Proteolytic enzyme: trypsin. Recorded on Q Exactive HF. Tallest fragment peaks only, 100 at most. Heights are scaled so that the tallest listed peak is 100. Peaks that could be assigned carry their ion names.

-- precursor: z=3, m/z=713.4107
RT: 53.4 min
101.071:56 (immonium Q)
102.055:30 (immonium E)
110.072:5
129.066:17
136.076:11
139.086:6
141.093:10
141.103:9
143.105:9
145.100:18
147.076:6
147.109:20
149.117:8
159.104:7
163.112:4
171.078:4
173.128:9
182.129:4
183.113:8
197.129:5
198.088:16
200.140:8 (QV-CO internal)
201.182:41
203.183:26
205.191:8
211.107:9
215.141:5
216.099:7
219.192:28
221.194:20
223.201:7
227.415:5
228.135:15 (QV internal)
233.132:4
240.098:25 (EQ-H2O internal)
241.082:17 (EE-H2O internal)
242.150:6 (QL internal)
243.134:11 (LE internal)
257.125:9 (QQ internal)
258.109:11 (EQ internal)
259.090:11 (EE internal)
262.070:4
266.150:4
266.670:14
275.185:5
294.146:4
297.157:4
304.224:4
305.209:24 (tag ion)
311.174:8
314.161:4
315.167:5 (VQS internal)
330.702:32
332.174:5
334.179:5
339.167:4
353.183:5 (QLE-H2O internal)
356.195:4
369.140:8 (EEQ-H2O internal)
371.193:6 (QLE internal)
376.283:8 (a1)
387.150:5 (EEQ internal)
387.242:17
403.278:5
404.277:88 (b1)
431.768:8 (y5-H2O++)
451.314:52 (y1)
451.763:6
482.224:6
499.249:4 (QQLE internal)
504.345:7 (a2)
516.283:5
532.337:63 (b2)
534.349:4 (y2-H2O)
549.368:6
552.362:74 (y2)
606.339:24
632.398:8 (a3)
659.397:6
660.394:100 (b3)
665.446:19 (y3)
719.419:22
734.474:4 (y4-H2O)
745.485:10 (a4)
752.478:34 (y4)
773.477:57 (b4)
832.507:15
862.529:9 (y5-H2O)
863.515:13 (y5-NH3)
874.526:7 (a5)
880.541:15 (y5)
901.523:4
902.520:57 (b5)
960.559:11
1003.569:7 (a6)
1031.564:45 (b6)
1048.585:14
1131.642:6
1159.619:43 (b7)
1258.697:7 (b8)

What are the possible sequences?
{"(itraq8)-VQQLEEQVQSLTK(itraq8)": "99%"}

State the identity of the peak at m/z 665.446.
m/z 665.446 is assigned as y3, that is, the last 3 residues (LTK), charge 1+.

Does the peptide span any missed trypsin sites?
Missed cleavages: none.

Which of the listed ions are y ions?
y1, y2, y3, y4 and y5.